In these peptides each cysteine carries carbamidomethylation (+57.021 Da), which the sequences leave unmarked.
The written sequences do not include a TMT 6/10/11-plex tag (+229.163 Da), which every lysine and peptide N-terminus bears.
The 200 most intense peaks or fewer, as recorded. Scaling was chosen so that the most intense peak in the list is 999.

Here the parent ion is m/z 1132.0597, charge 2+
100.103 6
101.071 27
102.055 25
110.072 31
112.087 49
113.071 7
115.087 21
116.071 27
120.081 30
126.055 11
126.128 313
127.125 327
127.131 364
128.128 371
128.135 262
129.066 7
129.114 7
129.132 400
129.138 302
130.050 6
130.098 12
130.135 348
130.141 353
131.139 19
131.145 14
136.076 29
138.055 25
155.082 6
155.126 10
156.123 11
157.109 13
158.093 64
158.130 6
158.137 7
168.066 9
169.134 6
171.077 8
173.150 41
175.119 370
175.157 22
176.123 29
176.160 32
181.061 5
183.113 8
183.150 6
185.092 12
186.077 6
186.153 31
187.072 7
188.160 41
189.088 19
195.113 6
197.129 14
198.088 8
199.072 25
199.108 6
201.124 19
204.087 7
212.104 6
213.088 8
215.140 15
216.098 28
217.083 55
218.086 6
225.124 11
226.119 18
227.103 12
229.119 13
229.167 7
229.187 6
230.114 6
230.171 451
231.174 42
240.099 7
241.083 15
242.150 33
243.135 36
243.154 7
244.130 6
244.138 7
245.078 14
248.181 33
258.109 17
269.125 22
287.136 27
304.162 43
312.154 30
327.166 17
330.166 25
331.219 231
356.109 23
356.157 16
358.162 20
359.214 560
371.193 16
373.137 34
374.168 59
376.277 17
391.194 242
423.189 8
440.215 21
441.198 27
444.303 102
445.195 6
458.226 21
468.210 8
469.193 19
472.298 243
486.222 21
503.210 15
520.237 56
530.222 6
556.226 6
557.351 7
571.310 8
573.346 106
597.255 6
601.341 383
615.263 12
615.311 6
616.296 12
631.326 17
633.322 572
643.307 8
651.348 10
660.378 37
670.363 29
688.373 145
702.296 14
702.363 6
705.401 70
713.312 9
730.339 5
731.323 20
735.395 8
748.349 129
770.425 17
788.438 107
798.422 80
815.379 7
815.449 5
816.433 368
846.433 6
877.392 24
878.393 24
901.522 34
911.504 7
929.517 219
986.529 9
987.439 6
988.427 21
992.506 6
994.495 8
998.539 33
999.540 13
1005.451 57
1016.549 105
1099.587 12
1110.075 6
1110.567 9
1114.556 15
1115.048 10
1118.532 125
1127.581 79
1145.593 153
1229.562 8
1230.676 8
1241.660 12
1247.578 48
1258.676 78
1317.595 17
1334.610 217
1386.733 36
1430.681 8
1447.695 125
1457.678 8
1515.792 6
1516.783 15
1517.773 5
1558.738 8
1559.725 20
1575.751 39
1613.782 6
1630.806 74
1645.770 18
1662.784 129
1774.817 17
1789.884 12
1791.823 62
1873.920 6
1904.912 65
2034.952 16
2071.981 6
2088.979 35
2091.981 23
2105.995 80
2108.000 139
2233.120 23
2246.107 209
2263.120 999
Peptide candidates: {"ELESQISELQEDLESER": 0.99}
PTMs: only the fixed ones
Chemical formula: C91[13C]4H156N23[15N]O39
Monoisotopic mass: 2262.1066 Da
Error: -0.8 ppm
Explained intensity: 87%
Bond coverage: 16 of 16
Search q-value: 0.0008
Annotation: 175.119: y1; 304.162: y2; 391.194: y3; 520.237: y4; 633.322: y5; 748.349: y6; 877.392: y7; 1005.451: y8; 1118.532: y9; 1247.578: y10; 1334.610: y11; 1447.695: y12; 1575.751: y13; 1662.784: y14; 1791.823: y15; 1904.912: y16; 359.214: b1; 472.298: b2; 601.341: b3; 688.373: b4; 816.433: b5; 929.517: b6; 1016.549: b7; 1145.593: b8; 1258.676: b9; 1386.733: b10; 1630.806: b12; 157.109: y1-H2O; 158.093: y1-NH3; 287.136: y2-NH3; 374.168: y3-NH3; 503.210: y4-NH3; 615.311: y5-H2O; 616.296: y5-NH3; 730.339: y6-H2O; 731.323: y6-NH3; 987.439: y8-H2O; 988.427: y8-NH3; 1229.562: y10-H2O; 1317.595: y11-NH3; 1430.681: y12-NH3; 1558.738: y13-NH3; 1645.770: y14-NH3; 1774.817: y15-NH3; 670.363: b4-H2O; 798.422: b5-H2O; 911.504: b6-H2O; 998.539: b7-H2O; 1127.581: b8-H2O; 1241.660: b9-NH3; 1613.782: b12-NH3; 2071.981: b16-NH3; 331.219: a1; 444.303: a2; 573.346: a3; 660.378: a4; 788.438: a5; 901.522: a6; 1230.676: a9; 2263.120: p; 183.113: int(IS-H2O); 189.088: int(ES-CO); 198.088: int(SQ-H2O); 199.072: int(ES-H2O); 201.124: int(IS); 215.140: int(LE-CO); 216.098: int(SQ); 217.083: int(ES); 225.124: int(LE-H2O); 229.119: int(DL); 230.114: int(QE-CO); 240.099: int(QE-H2O); 242.150: int(QI); 243.135: int(LE); 245.078: int(ED); 258.109: int(QE); 312.154: int(LES-H2O); 330.166: int(LES); 358.162: int(EDL); 371.193: int(ELQ); 373.137: int(QED); 445.195: int(DLES); 458.226: int(LESQ); 486.222: int(LQED); 101.071: Q immonium; 102.055: E immonium; 112.087: R-NH3 immonium; 129.114: R immonium; 230.171: whole tag; 126.128: reporter ion; 127.125: reporter ion; 127.131: reporter ion; 128.128: reporter ion; 128.135: reporter ion; 129.132: reporter ion; 129.138: reporter ion; 130.135: reporter ion; 130.141: reporter ion; 131.139: reporter ion; 131.145: reporter ion; 176.123: y1 13C; 218.086: int(ES) 13C; 231.174: whole tag 13C; 243.154: int(QI) 13C; 244.138: int(LE) 13C; 878.393: y7 13C; 999.540: b7-H2O 13C

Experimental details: Source organism: Homo sapiens. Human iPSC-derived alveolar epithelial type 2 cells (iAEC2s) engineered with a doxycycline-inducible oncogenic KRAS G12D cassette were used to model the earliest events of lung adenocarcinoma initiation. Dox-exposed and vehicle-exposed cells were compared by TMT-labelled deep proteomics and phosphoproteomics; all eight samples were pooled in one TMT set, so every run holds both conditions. Conditions of this sample: strain: iPSC line with NKX2-1 GFP and SFTPC tdTomato reporters; material: iPSC-derived alveolar epithelial type 2 cells; genotype: doxycycline-inducible KRAS G12D in AAVS1; extract: whole proteome; tmt mix: doxycycline vs vehicle. enzyme=trypsin. MS instrument: Q Exactive HF-X. Where isotope peaks gave a fragment's charge, it was converted to its singly charged m/z.